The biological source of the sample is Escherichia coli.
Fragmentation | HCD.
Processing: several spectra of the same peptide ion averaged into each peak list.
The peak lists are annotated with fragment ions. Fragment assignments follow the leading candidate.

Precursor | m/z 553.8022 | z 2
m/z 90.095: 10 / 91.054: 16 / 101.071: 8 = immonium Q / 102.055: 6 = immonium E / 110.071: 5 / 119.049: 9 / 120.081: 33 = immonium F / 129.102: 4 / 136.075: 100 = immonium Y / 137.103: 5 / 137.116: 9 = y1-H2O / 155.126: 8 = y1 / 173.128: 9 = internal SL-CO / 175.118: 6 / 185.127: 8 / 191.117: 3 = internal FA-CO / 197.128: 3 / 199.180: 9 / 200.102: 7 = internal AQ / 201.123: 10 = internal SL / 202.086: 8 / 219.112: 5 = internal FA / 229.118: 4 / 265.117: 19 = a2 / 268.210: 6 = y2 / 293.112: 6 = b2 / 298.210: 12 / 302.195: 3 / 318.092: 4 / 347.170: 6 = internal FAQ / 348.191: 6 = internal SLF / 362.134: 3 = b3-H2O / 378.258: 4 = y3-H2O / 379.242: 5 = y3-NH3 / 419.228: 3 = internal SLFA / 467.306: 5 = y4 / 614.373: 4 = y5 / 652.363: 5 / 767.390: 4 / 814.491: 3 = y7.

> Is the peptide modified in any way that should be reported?
Yes, as follows: a heavy SILAC label on K9.

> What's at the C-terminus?
Lysine [K].

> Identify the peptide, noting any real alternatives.
* YESLFAQLK(+8): firm, 99%

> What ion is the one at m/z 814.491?
Ion: y7. m/z: 814.491. Corresponds to the last 7 residues (SLFAQLK), charge 1+.

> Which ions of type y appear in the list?
y1, y2, y4, y5 and y7.

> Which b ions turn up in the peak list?
b2.